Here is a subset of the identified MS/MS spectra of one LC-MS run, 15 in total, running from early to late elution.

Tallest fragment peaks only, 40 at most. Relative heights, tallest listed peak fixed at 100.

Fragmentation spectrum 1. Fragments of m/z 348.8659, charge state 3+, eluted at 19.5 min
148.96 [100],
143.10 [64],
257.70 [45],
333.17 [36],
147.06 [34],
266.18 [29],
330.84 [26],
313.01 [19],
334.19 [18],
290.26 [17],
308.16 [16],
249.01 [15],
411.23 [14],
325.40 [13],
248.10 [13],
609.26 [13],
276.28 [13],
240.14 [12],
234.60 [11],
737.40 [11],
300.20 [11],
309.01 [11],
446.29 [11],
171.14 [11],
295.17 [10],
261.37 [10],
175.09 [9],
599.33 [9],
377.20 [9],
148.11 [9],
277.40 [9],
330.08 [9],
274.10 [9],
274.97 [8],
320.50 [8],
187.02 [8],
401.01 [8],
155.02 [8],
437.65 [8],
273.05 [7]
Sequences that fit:
1. GLHKYLGEK [0.99]
Mods: none
Order not fixed by the main ion series: G1-L2
What each peak is: a2 = 143.10; y1 = 147.06; b3^2 = 155.02; b2 = 171.14; y2 = 276.28; b5^2 or b8^3 = 300.20; b3 = 308.16; y3 = 333.17; y7^2 = 437.65; y4 = 446.29; b5 = 599.33; y5 = 609.26; y6 = 737.40

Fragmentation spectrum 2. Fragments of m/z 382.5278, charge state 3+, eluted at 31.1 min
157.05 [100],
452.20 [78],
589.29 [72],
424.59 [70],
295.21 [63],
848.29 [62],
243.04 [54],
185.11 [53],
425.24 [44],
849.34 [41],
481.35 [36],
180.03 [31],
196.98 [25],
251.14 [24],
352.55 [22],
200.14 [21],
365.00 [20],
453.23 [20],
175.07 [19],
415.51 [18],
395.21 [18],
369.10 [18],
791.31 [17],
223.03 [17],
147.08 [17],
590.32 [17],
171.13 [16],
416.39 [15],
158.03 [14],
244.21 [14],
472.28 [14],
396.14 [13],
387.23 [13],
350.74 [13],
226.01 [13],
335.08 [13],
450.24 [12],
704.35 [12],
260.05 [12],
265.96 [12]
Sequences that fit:
1. IALGSDHGGYR [0.99]
Mods: none
Order not fixed by the main ion series: I1-A2, G9-Y10
What each peak is: y1-18 or a2 = 157.05; y1 = 175.07; b2 = 185.11; y5^2 = 295.21; y6^2 = 352.55; y7-18^2 = 387.23; y3 = 395.21; y8^2 = 424.59; y4 = 452.20; y4 isotope = 453.23; y9-18^2 = 472.28; y9^2 = 481.35; y5 = 589.29; y5 isotope = 590.32; y6 = 704.35; y7 = 791.31; y8 = 848.29; y8 isotope = 849.34

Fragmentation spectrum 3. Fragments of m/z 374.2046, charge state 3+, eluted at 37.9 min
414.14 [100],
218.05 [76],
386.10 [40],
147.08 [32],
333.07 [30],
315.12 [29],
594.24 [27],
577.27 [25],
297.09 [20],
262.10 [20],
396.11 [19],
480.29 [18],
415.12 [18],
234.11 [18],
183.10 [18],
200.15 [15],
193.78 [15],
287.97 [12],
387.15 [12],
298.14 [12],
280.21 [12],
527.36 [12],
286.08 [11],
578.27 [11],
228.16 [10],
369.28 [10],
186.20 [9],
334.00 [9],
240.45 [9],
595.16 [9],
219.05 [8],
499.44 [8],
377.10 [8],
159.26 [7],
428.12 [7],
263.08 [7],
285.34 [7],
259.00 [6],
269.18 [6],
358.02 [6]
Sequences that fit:
1. KGEVINFDAK [0.99]
Mods: none
Order not fixed by the main ion series: K1-G2
What each peak is: y1 = 147.08; b2 = 186.20; y2-18 = 200.15; y2 = 218.05; b3-18 = 297.09; b3 = 315.12; y3 = 333.07; b4-18 = 396.11; b4 = 414.14; b4 isotope = 415.12; y4 = 480.29; b5 = 527.36; y5 = 594.24; y5 isotope = 595.16

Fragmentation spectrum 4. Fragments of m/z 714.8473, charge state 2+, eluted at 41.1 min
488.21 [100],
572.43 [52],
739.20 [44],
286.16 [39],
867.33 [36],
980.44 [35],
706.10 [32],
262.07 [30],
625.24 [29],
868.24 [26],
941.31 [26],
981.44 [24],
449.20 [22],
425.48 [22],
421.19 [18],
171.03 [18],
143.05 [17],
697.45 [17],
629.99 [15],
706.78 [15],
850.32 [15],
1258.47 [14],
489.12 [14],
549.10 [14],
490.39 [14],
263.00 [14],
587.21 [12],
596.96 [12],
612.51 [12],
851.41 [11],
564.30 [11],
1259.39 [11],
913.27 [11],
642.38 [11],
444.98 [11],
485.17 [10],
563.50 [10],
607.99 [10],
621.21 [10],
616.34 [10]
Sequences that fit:
1. GLDYLQNHPESR [0.99]
Mods: none
Order not fixed by the main ion series: G1-L2, P9-E10, S11-R12
What each peak is: a2 = 143.05; b2 = 171.03; y2 = 262.07; b3 = 286.16; a4 = 421.19; b4 = 449.20; y4 = 488.21; y4 isotope = 489.12; y9^2 = 572.43; y5 = 625.24; y10^2 = 629.99; precursor-18^2 = 706.10; precursor-17^2 = 706.78; y6 = 739.20; y7-17 = 850.32; y7 = 867.33; b8 = 941.31; y8 = 980.44; y8 isotope = 981.44; y10 = 1258.47; y10 isotope = 1259.39

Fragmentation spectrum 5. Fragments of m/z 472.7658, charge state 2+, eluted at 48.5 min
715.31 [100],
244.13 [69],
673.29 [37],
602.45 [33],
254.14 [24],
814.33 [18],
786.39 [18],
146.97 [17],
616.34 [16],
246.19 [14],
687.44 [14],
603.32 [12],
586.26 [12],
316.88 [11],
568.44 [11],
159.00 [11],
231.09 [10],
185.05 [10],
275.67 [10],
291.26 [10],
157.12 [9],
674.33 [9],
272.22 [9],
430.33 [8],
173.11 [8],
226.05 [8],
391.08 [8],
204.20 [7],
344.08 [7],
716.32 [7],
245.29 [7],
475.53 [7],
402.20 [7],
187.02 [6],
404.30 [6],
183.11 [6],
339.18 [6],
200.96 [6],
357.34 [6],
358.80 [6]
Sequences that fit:
1. GTIAGGMIPK [0.99]
Mods: none
Order not fixed by the main ion series: G1-T2, G5-M7, I8-P9
What each peak is: y1 = 146.97; b2 = 159.00; y2-18 = 226.05; y2 or a3 = 244.13; b3-18 = 254.14; b3 = 272.22; y3-18 = 339.18; y3 = 357.34; y6 = 602.45; y6 isotope = 603.32; y7 = 673.29; y7 isotope = 674.33; y8 = 786.39

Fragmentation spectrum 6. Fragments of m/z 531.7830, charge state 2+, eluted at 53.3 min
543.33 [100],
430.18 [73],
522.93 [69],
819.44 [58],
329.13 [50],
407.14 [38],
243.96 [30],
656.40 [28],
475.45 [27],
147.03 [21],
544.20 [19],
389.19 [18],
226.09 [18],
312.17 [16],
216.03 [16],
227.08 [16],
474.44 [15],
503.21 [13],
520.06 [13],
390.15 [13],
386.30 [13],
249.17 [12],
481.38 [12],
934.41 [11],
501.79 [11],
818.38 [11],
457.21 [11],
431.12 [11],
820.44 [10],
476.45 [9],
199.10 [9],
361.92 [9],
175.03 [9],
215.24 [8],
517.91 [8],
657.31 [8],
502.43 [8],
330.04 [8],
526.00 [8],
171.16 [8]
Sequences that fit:
1. QDYILTPGR [0.99]
Mods: none
Order not fixed by the main ion series: P7-G8
What each peak is: y1 = 175.03; a2 = 216.03; b2-18 = 226.09; b2 = 243.96; y3-17 = 312.17; y3 = 329.13; b3-18 = 389.19; b3 = 407.14; y4 = 430.18; y4 isotope = 431.12; b4-17 = 503.21; b4 = 520.06; precursor-18^2 = 522.93; y5 = 543.33; y5 isotope = 544.20; y6 = 656.40; y6 isotope = 657.31; y7 = 819.44; y7 isotope = 820.44; y8 = 934.41

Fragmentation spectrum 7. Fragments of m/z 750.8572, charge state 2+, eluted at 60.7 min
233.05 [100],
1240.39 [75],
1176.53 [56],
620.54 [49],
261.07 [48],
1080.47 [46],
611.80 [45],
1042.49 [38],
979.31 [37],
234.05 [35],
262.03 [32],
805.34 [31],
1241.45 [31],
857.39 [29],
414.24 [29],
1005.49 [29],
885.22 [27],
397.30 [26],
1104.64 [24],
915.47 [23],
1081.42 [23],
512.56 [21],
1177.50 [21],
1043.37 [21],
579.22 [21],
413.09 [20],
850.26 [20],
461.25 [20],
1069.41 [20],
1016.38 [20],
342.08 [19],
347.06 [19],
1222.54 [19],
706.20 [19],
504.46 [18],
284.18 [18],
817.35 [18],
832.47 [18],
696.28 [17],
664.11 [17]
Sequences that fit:
1. FIC(cam)TEEM(ox)LNSLK [0.99]
Mods: carbamidomethylation on C3 and oxidation on M7
Order not fixed by the main ion series: F1-I2, E6-L8, S10-K12
What each peak is: a2 = 233.05; b2 = 261.07; y3 = 347.06; y4 = 461.25; y10^2 = 620.54; y7 = 850.26; y8 = 979.31; y9 = 1080.47; y9 isotope = 1081.42; y10-18 = 1222.54; y10 = 1240.39

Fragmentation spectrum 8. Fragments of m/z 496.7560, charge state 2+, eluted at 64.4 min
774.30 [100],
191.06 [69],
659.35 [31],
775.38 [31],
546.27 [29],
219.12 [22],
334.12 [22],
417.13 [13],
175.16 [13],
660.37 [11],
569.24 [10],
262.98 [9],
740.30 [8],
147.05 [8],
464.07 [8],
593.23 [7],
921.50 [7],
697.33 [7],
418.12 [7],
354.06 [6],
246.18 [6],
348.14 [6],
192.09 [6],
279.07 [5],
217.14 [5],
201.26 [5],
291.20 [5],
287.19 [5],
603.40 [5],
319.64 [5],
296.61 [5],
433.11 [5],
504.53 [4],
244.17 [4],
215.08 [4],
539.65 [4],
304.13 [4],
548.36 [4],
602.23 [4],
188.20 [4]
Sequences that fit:
1. AFDLEIER [0.99]
Mods: none
Order not fixed by the main ion series: none
What each peak is: y1 = 175.16; a2 = 191.06; b2 = 219.12; y2-17 = 287.19; y2 = 304.13; b3 = 334.12; y3 = 417.13; y4 = 546.27; a5 = 548.36; y5 = 659.35; y5 isotope = 660.37; y6 = 774.30; y6 isotope = 775.38; y7 = 921.50

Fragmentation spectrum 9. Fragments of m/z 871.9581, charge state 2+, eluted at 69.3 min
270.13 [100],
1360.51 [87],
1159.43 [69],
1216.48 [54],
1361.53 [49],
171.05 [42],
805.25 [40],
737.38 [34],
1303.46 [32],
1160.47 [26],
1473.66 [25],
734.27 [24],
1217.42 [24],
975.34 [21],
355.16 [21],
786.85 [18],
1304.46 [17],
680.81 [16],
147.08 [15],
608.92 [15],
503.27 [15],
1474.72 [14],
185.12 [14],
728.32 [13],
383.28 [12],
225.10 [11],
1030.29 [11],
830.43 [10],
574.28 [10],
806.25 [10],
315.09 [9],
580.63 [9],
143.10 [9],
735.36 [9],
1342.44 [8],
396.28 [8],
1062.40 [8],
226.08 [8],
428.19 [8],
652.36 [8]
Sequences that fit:
1. VAVIGSGPSGLAC(cam)AGDLAK [0.99]
Mods: carbamidomethylation on C13
Order not fixed by the main ion series: V1-A2, G10-L11, G15-A18
What each peak is: a2 = 143.10; y1 = 147.08; b2 = 171.05; b3 = 270.13; a4 = 355.16; b4 = 383.28; y4-18 = 428.19; y5 = 503.27; y6 = 574.28; y12^2 = 580.63; y13^2 = 608.92; y14^2 = 652.36; y15^2 = 680.81; y16-18^2 = 728.32; y7 = 734.27; y7 isotope = 735.36; y16^2 = 737.38; y17^2 = 786.85; y8 = 805.25; y8 isotope = 806.25; y10 = 975.34; y11 = 1062.40; y12 = 1159.43; y12 isotope = 1160.47; y13 = 1216.48; y13 isotope = 1217.42; y14 = 1303.46; y14 isotope = 1304.46; y15-18 = 1342.44; y15 = 1360.51; y15 isotope = 1361.53; y16 = 1473.66; y16 isotope = 1474.72

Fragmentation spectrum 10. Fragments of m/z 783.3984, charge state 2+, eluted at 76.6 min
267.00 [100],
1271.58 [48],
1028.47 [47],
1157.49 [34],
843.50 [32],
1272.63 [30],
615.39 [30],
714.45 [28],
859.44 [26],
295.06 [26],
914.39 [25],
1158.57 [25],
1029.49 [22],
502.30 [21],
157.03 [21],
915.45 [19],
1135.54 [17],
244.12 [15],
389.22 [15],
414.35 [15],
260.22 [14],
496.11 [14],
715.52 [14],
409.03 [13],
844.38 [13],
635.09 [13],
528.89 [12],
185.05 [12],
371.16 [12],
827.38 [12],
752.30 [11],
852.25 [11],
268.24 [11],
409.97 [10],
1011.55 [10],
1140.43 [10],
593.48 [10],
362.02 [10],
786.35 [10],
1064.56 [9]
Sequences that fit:
1. MYNENAEVLLEIK [0.99]
Mods: none
Order not fixed by the main ion series: M1-Y2, I12-K13
What each peak is: y2 = 260.22; a2 = 267.00; b2 = 295.06; y3-18 = 371.16; y3 = 389.22; b3 = 409.03; y4 = 502.30; y5 = 615.39; b5-17 = 635.09; y6 = 714.45; y6 isotope = 715.52; y7 = 843.50; y7 isotope = 844.38; b7 = 852.25; y8 = 914.39; y8 isotope = 915.45; y9-17 = 1011.55; y9 = 1028.47; y9 isotope = 1029.49; b9 = 1064.56; y10 = 1157.49; y10 isotope = 1158.57; y11 = 1271.58; y11 isotope = 1272.63

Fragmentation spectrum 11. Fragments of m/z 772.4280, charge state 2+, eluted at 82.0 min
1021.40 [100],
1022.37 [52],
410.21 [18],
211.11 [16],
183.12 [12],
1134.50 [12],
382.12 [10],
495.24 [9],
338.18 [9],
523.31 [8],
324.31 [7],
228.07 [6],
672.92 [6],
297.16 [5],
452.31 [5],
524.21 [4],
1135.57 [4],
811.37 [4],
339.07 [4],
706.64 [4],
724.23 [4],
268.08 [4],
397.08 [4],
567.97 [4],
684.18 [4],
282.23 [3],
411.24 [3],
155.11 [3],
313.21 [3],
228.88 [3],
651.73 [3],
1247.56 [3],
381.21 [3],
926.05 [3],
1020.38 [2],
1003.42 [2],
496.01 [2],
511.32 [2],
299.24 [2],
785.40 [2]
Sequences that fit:
1. AGAPIIPISISADYR [0.99]
Mods: none
Order not fixed by the main ion series: A1-A3, P7-I8, I10-S11, A12-D13, Y14-R15
What each peak is: b3-17 = 183.12; b4 = 297.16; y2 = 338.18; a5 = 382.12; b5 = 410.21; b5 isotope = 411.24; a6 = 495.24; y9^2 = 511.32; b6 = 523.31; y4 = 524.21; y10^2 = 567.97; y12^2 = 672.92; y6 = 724.23; y7 = 811.37; y9-18 = 1003.42; y9 = 1021.40; y9 isotope = 1022.37; y10 = 1134.50; y10 isotope = 1135.57; y11 = 1247.56

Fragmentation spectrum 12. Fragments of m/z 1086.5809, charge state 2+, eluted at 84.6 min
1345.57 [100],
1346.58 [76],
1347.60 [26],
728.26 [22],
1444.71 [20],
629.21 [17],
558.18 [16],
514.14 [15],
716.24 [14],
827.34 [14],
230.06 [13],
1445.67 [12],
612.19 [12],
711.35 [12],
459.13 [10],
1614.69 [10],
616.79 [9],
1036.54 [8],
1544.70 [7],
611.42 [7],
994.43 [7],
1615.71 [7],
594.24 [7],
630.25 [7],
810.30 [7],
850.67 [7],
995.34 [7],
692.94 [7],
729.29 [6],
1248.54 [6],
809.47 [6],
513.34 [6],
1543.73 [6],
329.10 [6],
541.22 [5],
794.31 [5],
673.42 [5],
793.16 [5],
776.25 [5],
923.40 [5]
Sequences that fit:
1. NDTQVAVVPPVNSVTVELYK [0.90]
Mods: none
Order not fixed by the main ion series: N1-D2, T3-Q4, P10-K20
What each peak is: b2 = 230.06; b4 = 459.13; b5-17 = 541.22; b5 = 558.18; b6-17 = 612.19; b6 = 629.21; b6 isotope = 630.25; y12^2 = 673.42; b7-17 = 711.35; b7 = 728.26; b7 isotope = 729.29; b8-18 = 809.47; b8-17 = 810.30; b8 = 827.34; y11 = 1248.54; y12 = 1345.57; y12 isotope = 1346.58; y13 = 1444.71; y13 isotope = 1445.67; y14 = 1543.73; y15 = 1614.69; y15 isotope = 1615.71

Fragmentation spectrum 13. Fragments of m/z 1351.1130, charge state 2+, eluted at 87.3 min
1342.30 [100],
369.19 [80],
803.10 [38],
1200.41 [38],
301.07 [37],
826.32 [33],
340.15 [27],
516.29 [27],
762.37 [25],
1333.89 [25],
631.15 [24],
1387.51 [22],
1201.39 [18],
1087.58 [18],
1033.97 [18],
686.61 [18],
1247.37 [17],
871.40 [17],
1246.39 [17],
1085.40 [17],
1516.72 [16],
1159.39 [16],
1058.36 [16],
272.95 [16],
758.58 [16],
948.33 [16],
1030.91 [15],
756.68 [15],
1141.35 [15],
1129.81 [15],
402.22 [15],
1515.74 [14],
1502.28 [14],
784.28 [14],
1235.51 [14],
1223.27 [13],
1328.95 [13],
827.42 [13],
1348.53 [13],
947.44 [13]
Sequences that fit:
1. HYTLGTEQQQEWMQDYFFPPR [0.90]
Mods: none
Order not fixed by the main ion series: H1-Y2, L4-Q9, E11-W12, M13-D15, Y16-F17, P19-R21
What each peak is: a2 = 272.95; b2 = 301.07; y3 = 369.19; b3 = 402.22; y4 = 516.29; y11^2 = 758.58; b7-18 = 784.28; y6 = 826.32; y6 isotope = 827.42; b9 = 1058.36; y9 = 1200.41; y9 isotope = 1201.39; precursor-18^2 = 1342.30; y11 = 1515.74; y11 isotope = 1516.72

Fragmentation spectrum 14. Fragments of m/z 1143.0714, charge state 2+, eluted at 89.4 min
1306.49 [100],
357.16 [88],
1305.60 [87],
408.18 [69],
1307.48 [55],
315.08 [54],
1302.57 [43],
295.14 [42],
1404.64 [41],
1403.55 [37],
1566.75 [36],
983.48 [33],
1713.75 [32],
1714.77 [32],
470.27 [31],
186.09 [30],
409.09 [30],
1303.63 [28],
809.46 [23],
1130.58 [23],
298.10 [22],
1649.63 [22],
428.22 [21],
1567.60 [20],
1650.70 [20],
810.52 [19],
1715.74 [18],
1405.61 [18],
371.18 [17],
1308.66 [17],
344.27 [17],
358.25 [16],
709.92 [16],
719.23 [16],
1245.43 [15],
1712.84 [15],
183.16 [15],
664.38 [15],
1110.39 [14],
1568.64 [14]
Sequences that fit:
1. GQEIQYYTGDFSSPEIIPIK [0.99]
Mods: none
Order not fixed by the main ion series: G1-Q2, Q5-Y6, P14-I16, P18-K20
What each peak is: b2 = 186.09; b3-17 = 298.10; b3 = 315.08; y3 = 357.16; y3 isotope = 358.25; b4 = 428.22; y4 = 470.27; b6 = 719.23; y7 = 809.46; y9 = 983.48; y10 = 1130.58; y11 = 1245.43; y12 = 1302.57; y12 isotope = 1303.63; y13 = 1403.55; y14 = 1566.75; y14 isotope = 1567.60; y15-17 = 1712.84

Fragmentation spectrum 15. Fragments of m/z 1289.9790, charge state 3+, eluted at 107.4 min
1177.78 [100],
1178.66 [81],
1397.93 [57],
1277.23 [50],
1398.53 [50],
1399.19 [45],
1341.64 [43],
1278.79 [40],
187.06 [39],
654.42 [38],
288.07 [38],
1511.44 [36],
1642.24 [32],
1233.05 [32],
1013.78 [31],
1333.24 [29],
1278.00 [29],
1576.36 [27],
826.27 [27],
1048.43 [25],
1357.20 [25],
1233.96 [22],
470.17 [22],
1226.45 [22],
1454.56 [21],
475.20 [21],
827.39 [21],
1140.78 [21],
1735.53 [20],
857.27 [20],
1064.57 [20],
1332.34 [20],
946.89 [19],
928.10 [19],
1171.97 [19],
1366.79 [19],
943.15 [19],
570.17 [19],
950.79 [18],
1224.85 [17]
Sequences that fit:
1. TEGLSVMENILQAQPEIDAVFAHNDEMALGALEAIK [0.90]
Mods: none
Order not fixed by the main ion series: T1-G3, L4-E8, A13-Q14, P15-E16, I17-D18, A19-K36
What each peak is: b3 = 288.07; b5-18 = 470.17; y18^2 = 950.79; y20^2 = 1064.57; y22^2 = 1177.78; y24^2 = 1277.23; y25-18^2 = 1332.34; y25^2 = 1341.64; y26^2 = 1397.93; y27^2 = 1454.56; y28^2 = 1511.44

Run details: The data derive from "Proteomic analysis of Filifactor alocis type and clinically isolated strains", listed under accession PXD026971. Organism(s): Filifactor alocis. Sample conditions: material: cells; medium: fastidious anaerobe agar; time: 3 days; extract: tryptic digest (PreOmics iST). Proteins were cut into peptides with trypsin. Instrument = Orbitrap Fusion; fragmentation = HCD. Expect fragment mass errors of up to 0.5 m/z.